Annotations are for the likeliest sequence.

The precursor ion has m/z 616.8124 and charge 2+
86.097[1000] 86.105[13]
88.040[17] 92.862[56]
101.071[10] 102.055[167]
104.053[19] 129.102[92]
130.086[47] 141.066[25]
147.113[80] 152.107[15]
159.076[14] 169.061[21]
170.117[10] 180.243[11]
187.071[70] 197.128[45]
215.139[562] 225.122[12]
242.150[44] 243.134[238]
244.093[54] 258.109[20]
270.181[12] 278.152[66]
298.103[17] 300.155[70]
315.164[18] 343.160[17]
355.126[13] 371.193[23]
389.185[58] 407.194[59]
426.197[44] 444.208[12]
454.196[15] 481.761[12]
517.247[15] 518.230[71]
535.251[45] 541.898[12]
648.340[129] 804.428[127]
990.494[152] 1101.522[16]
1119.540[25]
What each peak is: y1+ +K 147.113, y2+ +M 278.152, y3+ +E 407.194, y4+ +Q 535.251, y5+ +L 648.340, y7+ +GV 804.428, y9+ +GE 990.494, y10+ +E 1119.540, b2+ +LE 243.134, b3+ +G 300.155, y1-H2O+ 129.102, y1-NH3+ 130.086, y3-H2O+ 389.185, y4-H2O+ 517.247, y4-NH3+ 518.230, y10-H2O+ 1101.522, b2-H2O+ 225.122, a2+ 215.139, int EG-CO 159.076, int EG-H2O 169.061, int EG 187.071, int LQ 242.150, int GEG 244.093, int QE 258.109, int GVL 270.181, int GEGV 343.160, int LQE 371.193, immonium L/I 86.097, immonium Q 101.071, immonium E 102.055, immonium M 104.053
Best match: LEGEGVLQEMK (prob. 99%)
PTMs: none; Chemical formula: C52H89N13O19S; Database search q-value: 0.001; Observed mass: 1231.610 Da; Residues whose order the peaks leave open: G5-V6

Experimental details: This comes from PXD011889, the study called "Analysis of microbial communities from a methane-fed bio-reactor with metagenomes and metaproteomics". Experimental condition: organism: bioreactor microbial community (Methylocystis, Pseudoxanthomonas, Meiothermus); treatment: methane with selenate as electron acceptor. Protease used: trypsin. Spectra were acquired by HCD fragmentation; the instrument was Q Exactive Plus.